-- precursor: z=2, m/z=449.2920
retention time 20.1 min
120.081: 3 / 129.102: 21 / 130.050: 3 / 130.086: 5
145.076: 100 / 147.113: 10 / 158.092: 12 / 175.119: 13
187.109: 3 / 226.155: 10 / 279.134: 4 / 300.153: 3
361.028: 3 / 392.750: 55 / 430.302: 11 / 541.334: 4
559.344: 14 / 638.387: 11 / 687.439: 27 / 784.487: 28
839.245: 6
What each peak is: 147.113 y1+ +K | 430.302 y4+ +LGL | 559.344 y5+ +E | 687.439 y6+ +K | 784.487 y7+ +P | 392.750 y7++ | 638.387 b6+ | 129.102 y1-H2O+ | 130.086 y1-NH3+ | 541.334 y5-H2O+ | 226.155 internal-PK | 300.153 internal-ELG
Proposed peptide: IPKELGLK
Match confidence: near certain, 99%
Elemental formula: C42H76N10O11; Explained intensity: 57%; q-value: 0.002; Order taken from the database: L5-G6

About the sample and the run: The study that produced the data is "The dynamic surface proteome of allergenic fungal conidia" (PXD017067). Sample details: material: resting conidia. Cleaved with trypsin. MS/MS acquired on Q Exactive.